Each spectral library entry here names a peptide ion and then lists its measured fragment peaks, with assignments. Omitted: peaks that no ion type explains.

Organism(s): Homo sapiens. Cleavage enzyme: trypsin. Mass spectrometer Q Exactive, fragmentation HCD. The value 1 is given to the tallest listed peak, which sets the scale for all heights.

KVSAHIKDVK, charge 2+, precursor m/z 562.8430
101.1076	0.05 <a1>
110.0714	0.06 <imm H>
129.1020	1.00 <y1-H2O>
130.0860	0.13 <y1-NH3>
147.1125	0.31 <y1>
200.1754	0.03 <a2>
210.1598	0.04 <b2-H2O>
211.1438	0.03 <b2-NH3>
228.1704	0.12 <b2>
246.1807	0.59 <y2>
251.1498	0.04 <int(HI)>
296.1347	0.09 <int(SAH)>
315.2022	0.02 <b3>
343.1971	0.02 <y3-H2O>
361.2068	0.08 <y3>
370.2263	0.03 <y6^2+>
386.2388	0.02 <b4>
395.2033	0.03 <int(VSAH)>
409.2183	0.09 <int(SAHI)>
440.2547	0.07 <b8^2+>
449.2599	0.09 <y8^2+>
471.2919	0.03 <y4-H2O>
489.3020	0.12 <y4>
489.7890	0.08 <b9^2+>
494.2708	0.03 <int(HIKD)>
495.3048	0.02 <a5>
498.7942	0.07 <y9^2+>
523.2972	0.09 <b5>
553.8362	0.11 <precursor-H2O^2+>
602.3850	0.10 <y5>
608.3865	0.06 <a6>
636.3809	0.15 <b6>
739.4437	0.12 <y6>
764.4752	0.05 <b7>
810.4810	0.07 <y7>
861.4917	0.15 <b8-H2O>
879.5016	0.42 <b8>
897.5121	0.57 <y8>
950.5746	0.03 <a9>
978.5701	0.16 <b9>
996.5808	0.23 <y9>
Estimated probability: 99%

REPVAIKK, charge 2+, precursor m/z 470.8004
101.1075	0.04 <imm K>
112.0870	0.02 <imm R-NH3>
129.1020	1.00 <y1-H2O>
130.0860	0.23 <y1-NH3>
147.1124	0.33 <y1>
199.1071	0.02 <int(EP-CO)>
227.1019	0.01 <int(EP)>
242.1858	0.03 <int(IK)>
258.1805	0.02 <y2-NH3>
268.1651	0.01 <int(PVA)>
269.1236	0.02 <b2-NH3>
275.2072	0.13 <y2>
286.1510	0.04 <b2>
388.2906	0.02 <y3>
454.2762	0.02 <a4>
461.7924	0.04 <precursor-H2O^2+>
482.2698	0.06 <b4>
525.3129	0.06 <a5>
536.2806	0.03 <b5-NH3>
553.3079	0.37 <b5>
638.3963	0.36 <a6>
649.3648	0.02 <b6-NH3>
655.4482	0.02 <y6>
666.3910	0.45 <b6>
777.4579	0.04 <b7-NH3>
794.4851	0.33 <b7>
Estimated probability: 99%